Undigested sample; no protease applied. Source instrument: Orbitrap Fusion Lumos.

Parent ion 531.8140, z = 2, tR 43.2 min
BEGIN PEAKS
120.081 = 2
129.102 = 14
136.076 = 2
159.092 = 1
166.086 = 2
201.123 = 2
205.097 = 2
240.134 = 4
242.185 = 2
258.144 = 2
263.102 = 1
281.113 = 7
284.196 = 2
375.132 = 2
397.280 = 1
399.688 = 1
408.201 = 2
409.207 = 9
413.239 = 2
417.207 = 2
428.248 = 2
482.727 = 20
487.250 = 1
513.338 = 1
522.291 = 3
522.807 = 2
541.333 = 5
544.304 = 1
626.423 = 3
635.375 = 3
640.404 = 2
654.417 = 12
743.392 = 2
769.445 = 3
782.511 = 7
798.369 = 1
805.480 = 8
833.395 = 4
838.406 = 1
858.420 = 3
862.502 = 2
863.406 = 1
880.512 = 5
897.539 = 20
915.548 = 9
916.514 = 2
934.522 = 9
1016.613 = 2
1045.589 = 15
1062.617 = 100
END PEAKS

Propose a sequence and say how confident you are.
KEGILIKDF 99%

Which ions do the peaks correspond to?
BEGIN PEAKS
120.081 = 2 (immonium F)
129.102 = 14 (n/a)
136.076 = 2 (n/a)
159.092 = 1 (n/a)
166.086 = 2 (y(1))
201.123 = 2 (n/a)
205.097 = 2 (n/a)
240.134 = 4 (b(2)-H2O)
242.185 = 2 (n/a)
258.144 = 2 (b(2))
263.102 = 1 (y(2)-H2O)
281.113 = 7 (y(2))
284.196 = 2 (int. GIL)
375.132 = 2 (n/a)
397.280 = 1 (int. GILI)
399.688 = 1 (n/a)
408.201 = 2 (n/a)
409.207 = 9 (y(3))
413.239 = 2 (int. EGIL)
417.207 = 2 (n/a)
428.248 = 2 (b(4))
482.727 = 20 (n/a)
487.250 = 1 (n/a)
513.338 = 1 (a(5))
522.291 = 3 (y(4))
522.807 = 2 (prec-H2O^2)
541.333 = 5 (b(5))
544.304 = 1 (n/a)
626.423 = 3 (a(6))
635.375 = 3 (y(5))
640.404 = 2 (n/a)
654.417 = 12 (b(6))
743.392 = 2 (n/a)
769.445 = 3 (n/a)
782.511 = 7 (b(7))
798.369 = 1 (n/a)
805.480 = 8 (y(7))
833.395 = 4 (n/a)
838.406 = 1 (n/a)
858.420 = 3 (n/a)
862.502 = 2 (n/a)
863.406 = 1 (n/a)
880.512 = 5 (b(8)-NH3)
897.539 = 20 (b(8))
915.548 = 9 (n/a)
916.514 = 2 (y(8)-H2O)
934.522 = 9 (y(8))
1016.613 = 2 (n/a)
1045.589 = 15 (n/a)
1062.617 = 100 (prec)
END PEAKS

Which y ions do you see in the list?
y1, y2, y3, y4, y5, y7 and y8.

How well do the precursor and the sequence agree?
Theoretical m/z 531.8133; mass error +1.3 ppm.